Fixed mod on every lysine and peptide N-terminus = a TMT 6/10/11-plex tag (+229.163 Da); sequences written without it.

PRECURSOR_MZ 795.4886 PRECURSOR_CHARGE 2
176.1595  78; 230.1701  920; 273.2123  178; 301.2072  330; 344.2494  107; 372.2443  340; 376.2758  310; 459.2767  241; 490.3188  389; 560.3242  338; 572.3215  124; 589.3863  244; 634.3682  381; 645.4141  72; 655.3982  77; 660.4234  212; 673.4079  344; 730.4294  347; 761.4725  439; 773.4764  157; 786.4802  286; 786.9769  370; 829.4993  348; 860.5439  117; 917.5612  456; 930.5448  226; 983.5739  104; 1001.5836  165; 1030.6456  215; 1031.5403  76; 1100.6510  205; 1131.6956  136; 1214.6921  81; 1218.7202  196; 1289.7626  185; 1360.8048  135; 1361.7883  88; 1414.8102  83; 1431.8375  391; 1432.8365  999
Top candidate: AASTLGVTAVNK [0.99]
Mods: only the fixed ones
Molecular formula: C64[13C]8H126N16[15N]2O21
Calculated mass: 1588.9554 Da
Precursor error: +4.6 ppm
Matched intensity: 76%
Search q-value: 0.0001
Measured neutral mass: 1588.963 Da
Order not fixed by the main ion series: none
Matched peaks:
230.17 intact tag
273.21 a1+
301.21 b1+
344.25 a2+
372.24 b2+
376.28 y1+
459.28 b3+
490.32 y2+
560.32 b4+
589.39 y3+
645.41 a5+
655.40 b5-H2O+
660.42 y4+
673.41 b5+
730.43 b6+
761.47 y5+
786.48 prec-H2O++
786.98 prec-NH3++
829.50 b7+
860.54 y6+
917.56 y7+
930.54 b8+
983.57 b9-H2O+
1001.58 b9+
1030.65 y8+
1100.65 b10+
1131.70 y9+
1214.69 b11+
1218.72 y10+
1289.76 y11+

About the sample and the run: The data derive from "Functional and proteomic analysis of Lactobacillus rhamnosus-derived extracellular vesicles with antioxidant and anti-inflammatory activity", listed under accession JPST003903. This sample is of Lacticaseibacillus rhamnosus origin. Recorded for this sample: strain: BS-Pro-8 (KCTC 15876BP); material: bacterial vesicles (extracellular vesicles and cell-derived vesicles, pooled); method: TMT 6-plex, nano-LC C18, Orbitrap Exploris 480; tmt channels: extracellular vesicles and cell-derived vesicles. Proteolysis was carried out with trypsin. Tandem mass spectra were obtained by HCD.